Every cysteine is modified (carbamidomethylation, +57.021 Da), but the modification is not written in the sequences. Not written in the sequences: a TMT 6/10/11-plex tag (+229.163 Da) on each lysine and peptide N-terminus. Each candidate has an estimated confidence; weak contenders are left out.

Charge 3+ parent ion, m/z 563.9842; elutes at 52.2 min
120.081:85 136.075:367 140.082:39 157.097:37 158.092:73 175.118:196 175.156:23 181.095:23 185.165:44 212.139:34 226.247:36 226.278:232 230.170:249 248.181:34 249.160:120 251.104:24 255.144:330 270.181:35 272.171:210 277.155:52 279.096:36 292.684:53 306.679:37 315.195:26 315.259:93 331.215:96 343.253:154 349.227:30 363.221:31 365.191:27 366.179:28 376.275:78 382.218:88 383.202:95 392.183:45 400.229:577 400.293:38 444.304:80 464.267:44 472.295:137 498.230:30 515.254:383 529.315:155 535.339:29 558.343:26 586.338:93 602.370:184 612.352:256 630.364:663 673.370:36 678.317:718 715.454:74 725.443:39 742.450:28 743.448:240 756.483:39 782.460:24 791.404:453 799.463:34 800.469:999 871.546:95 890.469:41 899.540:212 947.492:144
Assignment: IEGTLGVLYDQPR [99%]
Molecular formula: C73[13C]4H125N18[15N]O23; Error: +0.4 ppm; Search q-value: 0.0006; Protein match: Mediator of RNA polymerase II transcription subunit 12 (MED12, Q93074); Residues: 718-730; Taxon: Homo sapiens; Precursor neutral mass: 1688.931 Da
Peak labels: 136.075 is imm Y, 157.097 is internal-GV, 158.092 is y1-17, 175.118 is y1, 230.170 is cleaved tag, 249.160 is internal-LY-28, 251.104 is internal-YD-28, 255.144 is y2-17, 270.181 is internal-LGV, 272.171 is y2, 277.155 is internal-LY, 279.096 is internal-YD, 315.259 is a1, 343.253 is b1, 382.218 is y3-18, 383.202 is y3-17, 392.183 is internal-LYD, 400.229 is y3, 444.304 is a2, 472.295 is b2, 498.230 is y4-17, 515.254 is y4, 529.315 is b3, 602.370 is a4, 612.352 is b4-18, 630.364 is b4, 678.317 is y5, 715.454 is a5, 725.443 is b5-18, 743.448 is b5, 782.460 is b6-18, 791.404 is y6, 800.469 is b6, 871.546 is a7, 890.469 is y7, 899.540 is b7, 947.492 is y8

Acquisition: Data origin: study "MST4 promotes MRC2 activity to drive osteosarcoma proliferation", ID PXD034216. Material from Homo sapiens was analysed. Sample details: strain: SaOS-2; material: osteosarcoma cells; tmt mix: MST4 overexpression and empty vector control, three replicates each. Enzyme used for proteolysis: trypsin. Instrument used: Orbitrap Fusion. Fragmentation used: HCD.